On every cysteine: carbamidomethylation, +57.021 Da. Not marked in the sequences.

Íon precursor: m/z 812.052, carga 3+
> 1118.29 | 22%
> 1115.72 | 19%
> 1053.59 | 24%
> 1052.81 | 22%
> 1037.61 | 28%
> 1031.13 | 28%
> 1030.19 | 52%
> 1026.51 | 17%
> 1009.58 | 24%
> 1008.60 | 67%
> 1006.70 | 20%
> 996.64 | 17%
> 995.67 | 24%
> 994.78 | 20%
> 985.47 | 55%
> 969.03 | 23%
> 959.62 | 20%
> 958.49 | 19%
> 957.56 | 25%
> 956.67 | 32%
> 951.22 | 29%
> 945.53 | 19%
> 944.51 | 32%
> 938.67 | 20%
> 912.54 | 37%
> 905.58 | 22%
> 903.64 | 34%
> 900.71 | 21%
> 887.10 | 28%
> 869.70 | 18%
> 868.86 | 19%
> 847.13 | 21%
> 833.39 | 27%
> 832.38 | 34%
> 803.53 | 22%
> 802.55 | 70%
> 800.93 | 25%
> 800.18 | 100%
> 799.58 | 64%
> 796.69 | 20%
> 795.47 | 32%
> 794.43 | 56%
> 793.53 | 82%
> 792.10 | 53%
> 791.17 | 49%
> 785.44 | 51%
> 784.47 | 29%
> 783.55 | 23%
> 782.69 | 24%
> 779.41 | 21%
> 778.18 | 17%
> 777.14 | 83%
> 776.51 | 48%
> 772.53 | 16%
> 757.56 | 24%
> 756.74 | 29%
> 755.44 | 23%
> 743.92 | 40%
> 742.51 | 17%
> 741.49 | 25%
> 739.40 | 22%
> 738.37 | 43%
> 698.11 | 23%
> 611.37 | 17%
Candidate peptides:
* (pyro)-QSIADLSSTATTEDDLEEIREK, probability 0.90
Modifications: cyclisation to pyroglutamate on the N-terminus
Chemical formula: C100H164N26O44
Explained intensity: 8%
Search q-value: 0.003
Neutral mass: 2433.134 Da
Order taken from the database: Q1-A4, T9-K22
What each peak is: b6 611.37, b8 785.44, y15 2+ 868.86, y16 2+ 912.54, y17 2+ 969.03, y18 2+ 1026.51

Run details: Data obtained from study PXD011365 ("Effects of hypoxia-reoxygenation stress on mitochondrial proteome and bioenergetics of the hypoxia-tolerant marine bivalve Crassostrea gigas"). The sample analysed here came from Magallana gigas. Sample conditions: material: gill mitochondria; extract: phosphoprotein-enriched mitochondrial proteins. Protease used: trypsin. Fragment m/z values are accurate only to about 0.5.